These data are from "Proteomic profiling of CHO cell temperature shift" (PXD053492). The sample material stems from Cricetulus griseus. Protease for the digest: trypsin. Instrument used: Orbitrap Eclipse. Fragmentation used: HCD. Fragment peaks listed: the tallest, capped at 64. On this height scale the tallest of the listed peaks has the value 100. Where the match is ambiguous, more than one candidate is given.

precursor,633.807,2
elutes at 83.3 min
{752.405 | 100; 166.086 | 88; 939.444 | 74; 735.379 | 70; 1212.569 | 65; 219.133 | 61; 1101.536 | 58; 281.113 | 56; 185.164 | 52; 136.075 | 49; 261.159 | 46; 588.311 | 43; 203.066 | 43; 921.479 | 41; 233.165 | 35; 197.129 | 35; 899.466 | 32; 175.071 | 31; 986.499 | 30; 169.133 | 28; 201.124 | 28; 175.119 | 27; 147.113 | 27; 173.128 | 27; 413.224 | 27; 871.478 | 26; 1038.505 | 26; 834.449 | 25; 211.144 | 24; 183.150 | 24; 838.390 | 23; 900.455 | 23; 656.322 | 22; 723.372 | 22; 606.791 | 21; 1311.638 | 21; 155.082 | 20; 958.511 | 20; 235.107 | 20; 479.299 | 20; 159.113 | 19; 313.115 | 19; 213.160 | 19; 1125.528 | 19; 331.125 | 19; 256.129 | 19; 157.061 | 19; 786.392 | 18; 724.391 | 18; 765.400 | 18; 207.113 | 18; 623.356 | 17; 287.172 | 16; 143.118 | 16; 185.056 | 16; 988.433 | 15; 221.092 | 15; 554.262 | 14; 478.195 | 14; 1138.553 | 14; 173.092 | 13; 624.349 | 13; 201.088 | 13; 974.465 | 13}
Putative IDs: {"GAAGRPLEFSDF": 0.99}
Mods: none; Chemical formula: C57H83N15O18; Theoretical neutral mass: 1265.6041 Da; Cleavages seen: 7 of 11; Termini: one end was not made by the enzyme; Residues the ladder does not order: G1-A2, A3-R5, P6-L7
Fragment matches:
{752.405 | 100 = b8; 166.086 | 88 = y1; 939.444 | 74 = none; 735.379 | 70 = b8-NH3; 1212.569 | 65 = none; 219.133 | 61 = none; 1101.536 | 58 = b11; 281.113 | 56 = y2; 185.164 | 52 = none; 136.075 | 49 = none; 261.159 | 46 = none; 588.311 | 43 = none; 203.066 | 43 = none; 921.479 | 41 = none; 233.165 | 35 = none; 197.129 | 35 = none; 899.466 | 32 = b9; 175.071 | 31 = none; 986.499 | 30 = b10; 169.133 | 28 = none; 201.124 | 28 = none; 175.119 | 27 = none; 147.113 | 27 = none; 173.128 | 27 = none; 413.224 | 27 = b5; 871.478 | 26 = a9; 1038.505 | 26 = none; 834.449 | 25 = none; 211.144 | 24 = none; 183.150 | 24 = none; 838.390 | 23 = none; 900.455 | 23 = none; 656.322 | 22 = none; 723.372 | 22 = none; 606.791 | 21 = none; 1311.638 | 21 = none; 155.082 | 20 = none; 958.511 | 20 = a10; 235.107 | 20 = none; 479.299 | 20 = none; 159.113 | 19 = none; 313.115 | 19 = none; 213.160 | 19 = none; 1125.528 | 19 = none; 331.125 | 19 = none; 256.129 | 19 = none; 157.061 | 19 = none; 786.392 | 18 = none; 724.391 | 18 = none; 765.400 | 18 = none; 207.113 | 18 = none; 623.356 | 17 = b7; 287.172 | 16 = none; 143.118 | 16 = none; 185.056 | 16 = none; 988.433 | 15 = none; 221.092 | 15 = none; 554.262 | 14 = none; 478.195 | 14 = none; 1138.553 | 14 = y10; 173.092 | 13 = none; 624.349 | 13 = none; 201.088 | 13 = none; 974.465 | 13 = none}